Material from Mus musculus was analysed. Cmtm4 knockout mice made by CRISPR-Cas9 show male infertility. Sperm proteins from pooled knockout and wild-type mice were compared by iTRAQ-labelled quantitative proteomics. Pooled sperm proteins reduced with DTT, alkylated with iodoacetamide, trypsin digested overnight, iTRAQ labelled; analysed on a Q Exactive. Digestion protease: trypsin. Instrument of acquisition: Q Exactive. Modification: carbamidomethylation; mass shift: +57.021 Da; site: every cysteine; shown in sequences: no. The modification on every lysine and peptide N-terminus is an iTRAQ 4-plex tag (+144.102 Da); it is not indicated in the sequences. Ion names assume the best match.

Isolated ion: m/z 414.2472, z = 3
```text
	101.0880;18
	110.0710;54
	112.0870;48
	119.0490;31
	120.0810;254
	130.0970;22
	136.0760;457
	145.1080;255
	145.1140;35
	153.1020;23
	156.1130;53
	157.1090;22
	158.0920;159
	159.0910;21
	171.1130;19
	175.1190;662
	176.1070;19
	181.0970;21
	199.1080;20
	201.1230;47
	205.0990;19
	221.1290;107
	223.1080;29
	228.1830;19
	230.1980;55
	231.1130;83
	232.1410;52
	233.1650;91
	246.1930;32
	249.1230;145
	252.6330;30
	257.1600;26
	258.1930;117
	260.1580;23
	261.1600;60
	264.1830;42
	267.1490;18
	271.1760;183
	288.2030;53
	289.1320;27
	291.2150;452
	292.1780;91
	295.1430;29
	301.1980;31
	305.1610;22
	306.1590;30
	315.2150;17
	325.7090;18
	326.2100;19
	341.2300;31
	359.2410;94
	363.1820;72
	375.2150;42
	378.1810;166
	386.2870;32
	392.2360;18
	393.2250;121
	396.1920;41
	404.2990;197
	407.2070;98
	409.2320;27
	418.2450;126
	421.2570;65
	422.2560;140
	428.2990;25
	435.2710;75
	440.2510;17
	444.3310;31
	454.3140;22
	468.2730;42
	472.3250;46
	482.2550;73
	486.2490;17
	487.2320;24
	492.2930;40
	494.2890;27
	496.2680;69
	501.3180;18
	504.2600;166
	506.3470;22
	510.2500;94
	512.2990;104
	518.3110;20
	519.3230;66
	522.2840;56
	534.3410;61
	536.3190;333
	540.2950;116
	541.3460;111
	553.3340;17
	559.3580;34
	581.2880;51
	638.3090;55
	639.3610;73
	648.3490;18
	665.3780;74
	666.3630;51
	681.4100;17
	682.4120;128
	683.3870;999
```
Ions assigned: 136.0760 (Imm-Y); 145.1080 (cleaved tag); 230.1980 (a1); 258.1930 (b1); 291.2150 (y1); 341.2300 (b2-H2O); 359.2410 (b2); 386.2870 (y2-H2O); 404.2990 (y2); 444.3310 (a3); 454.3140 (b3-H2O); 472.3250 (b3); 501.3180 (y3-H2O); 519.3230 (y3); 541.3460 (b4-H2O); 559.3580 (b4)
Call: LTLSYDLK
ID confidence: good, 90%
Molecular formula: C52[13C]6H97N11[15N]2O16 | Error: -9.7 ppm | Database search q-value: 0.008 | Source protein: Nuclear pore membrane glycoprotein 210-like (Nup210l, Q9D2F7) | Protein positions: 1556-1563 | Organism: Mus musculus | Measured neutral mass: 1239.720 Da | Order not shown by the fragments: none